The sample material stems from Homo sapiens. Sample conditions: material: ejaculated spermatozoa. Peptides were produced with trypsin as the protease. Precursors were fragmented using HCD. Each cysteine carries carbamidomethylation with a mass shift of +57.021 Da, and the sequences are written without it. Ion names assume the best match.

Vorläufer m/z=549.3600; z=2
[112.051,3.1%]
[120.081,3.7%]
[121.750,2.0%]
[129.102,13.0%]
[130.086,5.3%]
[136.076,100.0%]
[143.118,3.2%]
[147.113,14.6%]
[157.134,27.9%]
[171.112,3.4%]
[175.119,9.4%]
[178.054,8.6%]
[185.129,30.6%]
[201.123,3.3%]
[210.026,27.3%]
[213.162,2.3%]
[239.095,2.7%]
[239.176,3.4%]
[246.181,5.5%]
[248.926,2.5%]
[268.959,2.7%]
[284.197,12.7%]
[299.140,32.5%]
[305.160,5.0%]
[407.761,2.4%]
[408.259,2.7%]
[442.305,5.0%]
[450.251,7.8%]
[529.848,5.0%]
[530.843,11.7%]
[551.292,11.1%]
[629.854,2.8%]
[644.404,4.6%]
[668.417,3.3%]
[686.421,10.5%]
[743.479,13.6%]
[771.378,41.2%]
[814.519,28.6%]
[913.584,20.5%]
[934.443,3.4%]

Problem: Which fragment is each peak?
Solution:
y1+	147.11
y2+	246.18
y5+	644.40
y6+	743.48
y7+	814.52
y7++	407.76
y8+	913.58
b2+	185.13
b3+	284.20
y1-H2O+	129.10
y1-NH3+	130.09
a2+	157.13

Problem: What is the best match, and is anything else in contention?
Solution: ALVAVLREVK (0.90)

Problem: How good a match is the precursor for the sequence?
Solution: Taking 549.3557 as the calculated m/z, the error equals +7.8 ppm.